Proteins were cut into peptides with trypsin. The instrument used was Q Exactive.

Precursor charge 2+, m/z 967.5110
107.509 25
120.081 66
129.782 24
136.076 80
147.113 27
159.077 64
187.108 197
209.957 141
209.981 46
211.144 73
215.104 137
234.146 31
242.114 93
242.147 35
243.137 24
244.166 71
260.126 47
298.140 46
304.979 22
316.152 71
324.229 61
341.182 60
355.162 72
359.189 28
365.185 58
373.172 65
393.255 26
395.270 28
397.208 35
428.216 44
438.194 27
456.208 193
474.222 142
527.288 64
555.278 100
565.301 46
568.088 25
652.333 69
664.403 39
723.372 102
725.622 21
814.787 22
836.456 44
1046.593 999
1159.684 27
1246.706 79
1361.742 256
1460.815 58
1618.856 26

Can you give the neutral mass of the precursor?
M = (m/z − 1.00728) × 2 = 1933.007 Da.

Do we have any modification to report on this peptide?
Yes, specifically deamidation on N7.

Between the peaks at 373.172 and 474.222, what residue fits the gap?
The spacing of 101.050 matches threonine (T), whose residue mass is 101.048.

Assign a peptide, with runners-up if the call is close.
DVTGTVN[Deamidated]SIPLIASSIMSK, confident

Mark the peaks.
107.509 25 none
120.081 66 none
129.782 24 none
136.076 80 none
147.113 27 y(1)
159.077 64 internal TG
187.108 197 a(2)
209.957 141 none
209.981 46 none
211.144 73 internal IP
215.104 137 b(2)
234.146 31 y(2)
242.114 93 internal TGT-H2O
242.147 35 none
243.137 24 none
244.166 71 none
260.126 47 internal TGT
298.140 46 b(3)-H2O
304.979 22 none
316.152 71 b(3)
324.229 61 internal IPL
341.182 60 none
355.162 72 b(4)-H2O
359.189 28 none
365.185 58 y(3)
373.172 65 b(4)
393.255 26 none
395.270 28 none
397.208 35 none
428.216 44 none
438.194 27 none
456.208 193 b(5)-H2O
474.222 142 b(5)
527.288 64 none
555.278 100 b(6)-H2O
565.301 46 y(5)
568.088 25 none
652.333 69 y(6)
664.403 39 none
723.372 102 y(7)
725.622 21 none
814.787 22 none
836.456 44 y(8)
1046.593 999 y(10)
1159.684 27 y(11)
1246.706 79 y(12)
1361.742 256 y(13)
1460.815 58 y(14)
1618.856 26 y(16)